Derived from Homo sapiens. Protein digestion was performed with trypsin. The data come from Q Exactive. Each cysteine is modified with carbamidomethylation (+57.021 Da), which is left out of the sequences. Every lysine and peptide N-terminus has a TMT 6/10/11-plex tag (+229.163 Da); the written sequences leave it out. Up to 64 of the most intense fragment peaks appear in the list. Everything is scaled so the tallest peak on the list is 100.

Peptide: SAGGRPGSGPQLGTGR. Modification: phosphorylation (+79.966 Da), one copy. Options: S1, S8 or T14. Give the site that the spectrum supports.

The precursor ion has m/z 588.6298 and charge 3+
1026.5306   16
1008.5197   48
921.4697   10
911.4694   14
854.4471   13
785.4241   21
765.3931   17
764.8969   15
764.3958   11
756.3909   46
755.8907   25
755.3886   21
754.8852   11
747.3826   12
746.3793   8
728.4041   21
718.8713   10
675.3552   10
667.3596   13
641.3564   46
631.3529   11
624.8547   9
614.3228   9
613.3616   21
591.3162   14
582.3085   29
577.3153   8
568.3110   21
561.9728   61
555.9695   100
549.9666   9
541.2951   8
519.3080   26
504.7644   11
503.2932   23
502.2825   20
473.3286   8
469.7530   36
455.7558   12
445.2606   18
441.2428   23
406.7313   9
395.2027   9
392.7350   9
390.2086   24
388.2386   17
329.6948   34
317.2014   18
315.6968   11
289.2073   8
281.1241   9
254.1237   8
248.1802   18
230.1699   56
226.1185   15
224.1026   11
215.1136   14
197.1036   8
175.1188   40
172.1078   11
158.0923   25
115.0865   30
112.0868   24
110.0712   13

With the modification on S8 there is a fit to y4 at 390.2086, y5 at 503.2932 and y8 at 785.4241; with it on T14 there is not. The assignment to S8 agrees with b5^2 at 329.6948, b3 at 445.2606 and b4 at 502.2825, while the assignment to S1 does not. It sits on S8: SAGGRPGS(ph)GPQLGTGR.

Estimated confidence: 99%
Peak annotations: 175.1188: y1 +R; 390.2086: y4 +GTG; 503.2932: y5 +L; 631.3529: y6 +Q; 728.4041: y7 +P; 785.4241: y8 +G; 317.2014: b1 +S; 388.2386: b2 +A; 445.2606: b3 +G; 502.2825: b4 +G; 329.6948: b5^2 +R; 406.7313: b7^2 +PG; 158.0923: y1-NH3; 215.1136: y2-NH3; 614.3228: y6-NH3; 854.4471: y9-H3PO4; 911.4694: y10-H3PO4; 1008.5197: y11-H3PO4; 504.7644: y11-H3PO4^2; 675.3552: y15-H3PO4^2; 641.3564: b5-NH3; 441.2428: b8-H3PO4^2; 469.7530: b9-H3PO4^2; 582.3085: b11-H3PO4^2; 667.3596: b13-H3PO4^2; 289.2073: a1; 555.9695: precursor-H3PO4^3; 226.1185: int. PQ; 112.0868: imm R-NH3; 230.1699: cleaved tag